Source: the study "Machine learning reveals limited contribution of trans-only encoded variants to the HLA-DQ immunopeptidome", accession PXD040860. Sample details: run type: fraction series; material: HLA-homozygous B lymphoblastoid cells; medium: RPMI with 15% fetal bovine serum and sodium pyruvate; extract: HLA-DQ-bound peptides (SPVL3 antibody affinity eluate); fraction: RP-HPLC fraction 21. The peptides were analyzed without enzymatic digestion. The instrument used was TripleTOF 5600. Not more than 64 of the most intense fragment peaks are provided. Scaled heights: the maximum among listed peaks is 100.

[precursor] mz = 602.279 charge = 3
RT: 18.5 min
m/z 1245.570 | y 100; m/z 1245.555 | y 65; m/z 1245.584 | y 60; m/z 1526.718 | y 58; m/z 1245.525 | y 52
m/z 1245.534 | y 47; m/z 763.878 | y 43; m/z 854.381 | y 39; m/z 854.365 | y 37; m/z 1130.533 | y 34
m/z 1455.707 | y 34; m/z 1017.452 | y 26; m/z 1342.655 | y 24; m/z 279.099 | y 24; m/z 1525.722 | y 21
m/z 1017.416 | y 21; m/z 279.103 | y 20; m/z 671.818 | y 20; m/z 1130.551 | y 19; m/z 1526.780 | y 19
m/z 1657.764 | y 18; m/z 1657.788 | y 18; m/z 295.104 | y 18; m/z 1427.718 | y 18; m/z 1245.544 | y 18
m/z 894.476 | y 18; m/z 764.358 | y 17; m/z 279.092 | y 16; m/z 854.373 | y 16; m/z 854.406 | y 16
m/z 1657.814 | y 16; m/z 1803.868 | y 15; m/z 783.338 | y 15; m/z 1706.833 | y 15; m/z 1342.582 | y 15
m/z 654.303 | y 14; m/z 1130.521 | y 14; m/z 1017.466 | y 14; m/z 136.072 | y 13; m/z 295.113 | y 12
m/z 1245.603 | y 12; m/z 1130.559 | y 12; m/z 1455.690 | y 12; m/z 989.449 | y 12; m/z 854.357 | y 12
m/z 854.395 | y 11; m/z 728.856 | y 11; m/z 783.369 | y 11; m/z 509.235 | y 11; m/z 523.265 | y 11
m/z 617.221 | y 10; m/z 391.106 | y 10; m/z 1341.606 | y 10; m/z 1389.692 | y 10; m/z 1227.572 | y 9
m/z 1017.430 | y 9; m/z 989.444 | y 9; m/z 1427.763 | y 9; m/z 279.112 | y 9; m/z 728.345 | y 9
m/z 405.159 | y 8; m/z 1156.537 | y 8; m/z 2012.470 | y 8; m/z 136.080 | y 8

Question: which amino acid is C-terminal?
E = glutamate.

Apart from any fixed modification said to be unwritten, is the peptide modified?
None to report.

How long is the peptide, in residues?
16 amino acid residues.

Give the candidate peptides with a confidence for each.
1. SRHGSEEAYIDPIAME, near certain

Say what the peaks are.
279.099	y2
654.303	b6
671.818	b12²⁺
728.345	b13²⁺
763.878	b14²⁺
783.338	b7
854.373	b8
989.444	a9
1017.430	b9
1130.521	b10
1245.544	b11
1342.582	b12
1455.690	b13
1526.718	b14
1657.764	b15